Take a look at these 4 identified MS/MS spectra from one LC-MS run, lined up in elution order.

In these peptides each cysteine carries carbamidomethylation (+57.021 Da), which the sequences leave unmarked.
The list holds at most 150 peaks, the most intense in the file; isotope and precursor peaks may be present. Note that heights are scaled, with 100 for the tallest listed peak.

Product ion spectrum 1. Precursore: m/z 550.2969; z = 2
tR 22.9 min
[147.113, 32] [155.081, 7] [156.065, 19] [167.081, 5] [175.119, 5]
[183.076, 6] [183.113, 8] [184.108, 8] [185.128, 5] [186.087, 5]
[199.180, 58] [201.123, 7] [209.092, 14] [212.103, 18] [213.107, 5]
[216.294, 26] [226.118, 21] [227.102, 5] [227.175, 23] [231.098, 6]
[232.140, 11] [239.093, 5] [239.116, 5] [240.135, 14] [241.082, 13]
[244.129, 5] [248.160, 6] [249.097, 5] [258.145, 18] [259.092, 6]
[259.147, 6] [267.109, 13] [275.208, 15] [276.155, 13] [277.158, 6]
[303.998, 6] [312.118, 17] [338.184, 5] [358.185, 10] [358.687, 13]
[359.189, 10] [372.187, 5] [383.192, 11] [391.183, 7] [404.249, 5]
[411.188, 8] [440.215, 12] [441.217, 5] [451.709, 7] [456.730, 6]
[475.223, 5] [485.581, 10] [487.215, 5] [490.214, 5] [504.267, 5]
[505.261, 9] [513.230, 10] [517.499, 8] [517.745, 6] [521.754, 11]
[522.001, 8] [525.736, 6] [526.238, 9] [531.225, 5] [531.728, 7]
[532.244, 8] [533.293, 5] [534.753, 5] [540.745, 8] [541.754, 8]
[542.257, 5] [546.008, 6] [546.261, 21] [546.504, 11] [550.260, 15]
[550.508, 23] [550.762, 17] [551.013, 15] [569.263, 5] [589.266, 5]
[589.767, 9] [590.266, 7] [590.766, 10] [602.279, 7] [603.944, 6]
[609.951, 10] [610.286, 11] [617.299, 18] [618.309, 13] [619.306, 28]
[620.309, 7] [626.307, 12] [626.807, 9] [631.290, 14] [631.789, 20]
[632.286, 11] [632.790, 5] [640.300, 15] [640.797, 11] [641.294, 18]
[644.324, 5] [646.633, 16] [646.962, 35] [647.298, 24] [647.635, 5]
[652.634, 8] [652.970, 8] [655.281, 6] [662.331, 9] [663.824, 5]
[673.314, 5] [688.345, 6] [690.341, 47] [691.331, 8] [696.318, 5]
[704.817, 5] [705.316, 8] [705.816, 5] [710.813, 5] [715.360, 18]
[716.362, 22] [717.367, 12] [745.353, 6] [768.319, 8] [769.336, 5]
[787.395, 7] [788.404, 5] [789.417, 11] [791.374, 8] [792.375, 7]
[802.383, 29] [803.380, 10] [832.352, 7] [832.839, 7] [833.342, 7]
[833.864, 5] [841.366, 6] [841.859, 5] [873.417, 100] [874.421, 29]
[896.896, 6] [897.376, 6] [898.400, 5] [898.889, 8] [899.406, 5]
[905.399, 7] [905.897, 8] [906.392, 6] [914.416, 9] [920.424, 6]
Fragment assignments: y1 +R = 175.119; y2 +G = 232.140; y4 +QD = 475.223; y5 +A = 546.261; y6 +A = 617.299; y7 +A = 688.345; y8 +G = 745.353; y9 +G = 802.383; y10 +A = 873.417; b2 +II = 227.175; a2 = 199.180; AGG internal = 186.087; y9 M+1 = 803.380; y10 M+1 = 874.421
Top candidate: IIAGGAAAQDGR (0.99)
Theoretical neutral mass: 1098.5782 Da
Intensity explained: 20%
Cleavages seen: 9 of 11
Order not fixed by the main ion series: Q9-D10
Another precursor seems to contribute: VTHETSAHEGQTEAPNIDEK/4 at m/z 549.01, with y1 = 147.113; b2 = 201.123; y2 = 276.155; b3 = 338.184; y3 = 391.183; y4 = 504.267; y5 = 618.309; y6 = 715.360

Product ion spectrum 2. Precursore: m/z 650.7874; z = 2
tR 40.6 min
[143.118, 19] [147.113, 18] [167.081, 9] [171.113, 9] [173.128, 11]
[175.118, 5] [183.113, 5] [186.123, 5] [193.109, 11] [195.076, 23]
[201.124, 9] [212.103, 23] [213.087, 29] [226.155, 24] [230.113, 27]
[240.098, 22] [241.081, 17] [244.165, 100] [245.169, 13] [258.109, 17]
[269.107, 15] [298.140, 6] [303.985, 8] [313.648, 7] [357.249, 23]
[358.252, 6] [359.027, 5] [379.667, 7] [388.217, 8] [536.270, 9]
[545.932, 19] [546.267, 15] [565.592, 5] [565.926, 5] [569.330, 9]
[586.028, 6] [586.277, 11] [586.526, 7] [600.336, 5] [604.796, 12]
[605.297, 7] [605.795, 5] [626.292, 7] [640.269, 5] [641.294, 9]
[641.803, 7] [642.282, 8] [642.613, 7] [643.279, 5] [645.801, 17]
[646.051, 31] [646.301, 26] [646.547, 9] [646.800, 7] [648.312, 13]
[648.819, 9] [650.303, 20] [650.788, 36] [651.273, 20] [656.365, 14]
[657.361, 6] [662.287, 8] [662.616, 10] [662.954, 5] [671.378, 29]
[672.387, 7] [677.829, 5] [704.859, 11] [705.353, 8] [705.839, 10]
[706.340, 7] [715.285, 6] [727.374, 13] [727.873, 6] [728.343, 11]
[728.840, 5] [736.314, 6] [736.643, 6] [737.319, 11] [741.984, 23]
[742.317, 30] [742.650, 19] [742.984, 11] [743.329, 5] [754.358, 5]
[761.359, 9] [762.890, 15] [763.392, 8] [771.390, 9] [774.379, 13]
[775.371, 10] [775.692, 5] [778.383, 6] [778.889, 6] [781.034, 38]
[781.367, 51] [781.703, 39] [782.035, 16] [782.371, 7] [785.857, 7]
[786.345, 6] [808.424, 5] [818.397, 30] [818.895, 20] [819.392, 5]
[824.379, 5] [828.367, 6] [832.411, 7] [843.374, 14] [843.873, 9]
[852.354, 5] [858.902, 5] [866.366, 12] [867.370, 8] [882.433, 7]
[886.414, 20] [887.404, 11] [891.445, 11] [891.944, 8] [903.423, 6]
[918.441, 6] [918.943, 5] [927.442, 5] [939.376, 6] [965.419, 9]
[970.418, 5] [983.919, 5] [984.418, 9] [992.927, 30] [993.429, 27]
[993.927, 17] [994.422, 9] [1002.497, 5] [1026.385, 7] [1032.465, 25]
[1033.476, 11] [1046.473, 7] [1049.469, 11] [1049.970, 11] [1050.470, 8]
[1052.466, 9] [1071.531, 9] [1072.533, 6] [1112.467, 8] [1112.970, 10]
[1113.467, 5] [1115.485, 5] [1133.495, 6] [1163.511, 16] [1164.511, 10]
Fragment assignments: y1 +R = 175.118; y6 = 774.379; y7 +E = 903.423; y8 +E = 1032.465; y9 +M = 1163.511; b2 +HM = 269.107; b6 = 737.319; b7 +E = 866.366; precursor-NH3^2 = 642.282; precursor^2 = 650.788; b7 M+1 = 867.370; y8 M+1 = 1033.476; y9 M+1 = 1164.511
Top candidate: HMEEPLEMER (0.90)
Theoretical neutral mass: 1299.5588 Da
Intensity explained: 10%
Cleavages seen: 7 of 9
Order not fixed by the main ion series: P5-L6, M8-E9

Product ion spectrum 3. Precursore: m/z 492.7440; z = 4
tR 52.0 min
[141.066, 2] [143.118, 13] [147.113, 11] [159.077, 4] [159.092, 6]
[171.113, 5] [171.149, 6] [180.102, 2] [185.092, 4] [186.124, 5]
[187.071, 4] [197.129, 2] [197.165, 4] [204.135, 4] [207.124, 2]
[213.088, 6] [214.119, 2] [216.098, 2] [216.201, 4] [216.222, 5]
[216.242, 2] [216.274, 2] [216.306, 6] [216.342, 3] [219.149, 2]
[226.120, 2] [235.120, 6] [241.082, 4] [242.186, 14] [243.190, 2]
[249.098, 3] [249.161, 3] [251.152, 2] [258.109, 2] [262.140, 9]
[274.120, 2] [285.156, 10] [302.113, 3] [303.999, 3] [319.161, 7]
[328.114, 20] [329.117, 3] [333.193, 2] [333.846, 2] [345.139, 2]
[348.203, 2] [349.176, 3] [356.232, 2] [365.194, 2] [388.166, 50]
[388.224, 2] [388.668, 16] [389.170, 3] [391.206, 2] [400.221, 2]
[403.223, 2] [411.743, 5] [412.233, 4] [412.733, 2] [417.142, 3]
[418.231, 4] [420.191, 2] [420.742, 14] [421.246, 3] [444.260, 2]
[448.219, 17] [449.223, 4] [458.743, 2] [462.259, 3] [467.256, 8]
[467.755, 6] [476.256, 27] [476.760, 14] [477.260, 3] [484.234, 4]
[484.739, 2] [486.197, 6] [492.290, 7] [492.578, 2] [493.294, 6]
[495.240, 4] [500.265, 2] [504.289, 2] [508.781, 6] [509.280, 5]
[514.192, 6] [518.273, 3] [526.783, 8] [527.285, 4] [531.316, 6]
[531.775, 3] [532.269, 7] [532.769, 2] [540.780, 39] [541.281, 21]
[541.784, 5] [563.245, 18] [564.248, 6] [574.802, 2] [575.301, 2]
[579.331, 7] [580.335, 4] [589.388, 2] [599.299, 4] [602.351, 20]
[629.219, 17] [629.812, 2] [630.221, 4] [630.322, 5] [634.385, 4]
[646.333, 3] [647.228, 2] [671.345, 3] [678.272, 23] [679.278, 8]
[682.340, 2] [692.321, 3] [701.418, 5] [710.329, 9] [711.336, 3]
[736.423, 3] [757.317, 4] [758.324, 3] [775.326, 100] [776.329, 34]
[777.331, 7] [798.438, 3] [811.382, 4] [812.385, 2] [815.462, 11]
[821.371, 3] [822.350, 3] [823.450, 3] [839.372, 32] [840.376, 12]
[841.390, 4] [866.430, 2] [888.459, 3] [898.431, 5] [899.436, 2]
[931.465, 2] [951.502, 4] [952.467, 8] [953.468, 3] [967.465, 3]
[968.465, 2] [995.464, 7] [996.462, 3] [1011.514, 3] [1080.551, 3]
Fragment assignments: y1 +K = 147.113; y2 +D = 262.140; y3 +W = 448.219; y4 +D = 563.245; y5 +D = 678.272; y6 +P = 775.326; y6^2 = 388.166; b2 +IK = 242.186; b5 +PHL = 589.388; b5^3 = 197.129; b6 +M[Oxidation] = 736.423; b7 +S = 823.450; b7^2 = 412.233; b8 +Q = 951.502; b8^2 = 476.256; b9 +E = 1080.551; b9^2 = 540.780; y3-NH3^2 = 216.098; y6-H2O = 757.317; b7-H2O^2 = 403.223; b8-H2O^2 = 467.256; b9-H2O^2 = 531.775; b9-NH3^2 = 532.269; PD-CO internal = 185.092; PH-CO internal = 207.124; PD internal = 213.088; PH internal = 235.120; HL internal = 251.152; QE internal = 258.109; DW-CO internal = 274.120; DW internal = 302.113; PDD internal = 328.114; SQE internal = 345.139; PHL internal = 348.203; DDW internal = 417.142; PHLM[Oxidation] internal = 495.240; PDDW internal = 514.192; PDDWD internal = 629.219; PHLM[Oxidation]SQ internal = 710.329; immonium W = 159.092; b2 M+1 = 243.190; PDD internal M+1 = 329.117; y6^2 M+1 = 388.668; y6^2 M+2 = 389.170; b7^2 M+1 = 412.733; y3 M+1 = 449.223; b8-H2O^2 M+1 = 467.755; b8^2 M+1 = 476.760; b8^2 M+2 = 477.260; b9-NH3^2 M+1 = 532.769; b9^2 M+1 = 541.281; b9^2 M+2 = 541.784; y4 M+1 = 564.248; PDDWD internal M+1 = 630.221; y5 M+1 = 679.278; PHLM[Oxidation]SQ internal M+1 = 711.336; y6-H2O M+1 = 758.324; y6 M+1 = 776.329; y6 M+2 = 777.331
Top candidate: IKPHLM[Oxidation]SQELPDDWDK (0.99)
Theoretical neutral mass: 1966.9459 Da
Intensity explained: 60%
Cleavages seen: 12 of 15
Order not fixed by the main ion series: I1-K2, P3-L5

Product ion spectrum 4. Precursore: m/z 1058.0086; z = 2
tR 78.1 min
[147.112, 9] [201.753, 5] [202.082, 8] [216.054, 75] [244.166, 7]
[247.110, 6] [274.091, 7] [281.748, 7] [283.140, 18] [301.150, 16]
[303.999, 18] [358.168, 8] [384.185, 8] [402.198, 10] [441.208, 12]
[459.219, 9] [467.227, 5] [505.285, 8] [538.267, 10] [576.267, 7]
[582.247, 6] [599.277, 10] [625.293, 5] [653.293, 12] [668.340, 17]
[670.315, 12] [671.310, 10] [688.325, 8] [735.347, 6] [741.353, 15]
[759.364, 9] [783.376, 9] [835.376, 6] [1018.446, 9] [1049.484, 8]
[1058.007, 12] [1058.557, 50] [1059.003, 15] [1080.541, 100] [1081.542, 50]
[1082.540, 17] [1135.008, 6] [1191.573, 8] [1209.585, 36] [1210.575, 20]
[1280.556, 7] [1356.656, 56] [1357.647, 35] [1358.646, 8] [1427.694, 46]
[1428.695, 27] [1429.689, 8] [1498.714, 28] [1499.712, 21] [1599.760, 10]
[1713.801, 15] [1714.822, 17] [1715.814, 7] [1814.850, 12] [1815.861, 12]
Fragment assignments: y1 +K = 147.112; y4 +CVV = 505.285; y5 +Y = 668.340; y6 +D = 783.376; y9 +PSL = 1080.541; y10 +E = 1209.585; y11 +F = 1356.656; y12 +A = 1427.694; y13 +A = 1498.714; y14 +T = 1599.760; y16 +GG = 1713.801; y17 +T = 1814.850; b2 +NS = 202.082; b3 +V = 301.150; b4 +T = 402.198; b5 +G = 459.219; b8 +GTA = 688.325; b9 +A = 759.364; y10-H2O = 1191.573; b3-H2O = 283.140; b4-H2O = 384.185; b5-H2O = 441.208; b7-H2O = 599.277; b8-H2O = 670.315; b9-H2O = 741.353; b11-NH3 = 1018.446; precursor-NH3^2 = 1049.484; precursor^2 = 1058.007; PSLDY internal = 576.267; y9 M+1 = 1081.542; y9 M+2 = 1082.540; y12 M+1 = 1428.695; y12 M+2 = 1429.689; y13 M+1 = 1499.712; y17 M+1 = 1815.861
Top candidate: NSVTGGTAAFEPSLDYCVVK (0.99)
Theoretical neutral mass: 2113.9990 Da
Intensity explained: 65%
Cleavages seen: 14 of 19
Order not fixed by the main ion series: N1-S2, P12-L14, C17-V19

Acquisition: This one is from Bos taurus. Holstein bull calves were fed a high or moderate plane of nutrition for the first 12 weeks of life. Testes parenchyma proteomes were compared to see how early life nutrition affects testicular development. Testis tissue homogenized, digested with PreOmics iST kit; label-free DDA on Q Exactive HF-X with M-Class UPLC, C18 column, 85 min gradient. Recorded for this sample: material: testes parenchyma. Proteins were proteolysed with trypsin. MS2 fragmentation method: HCD.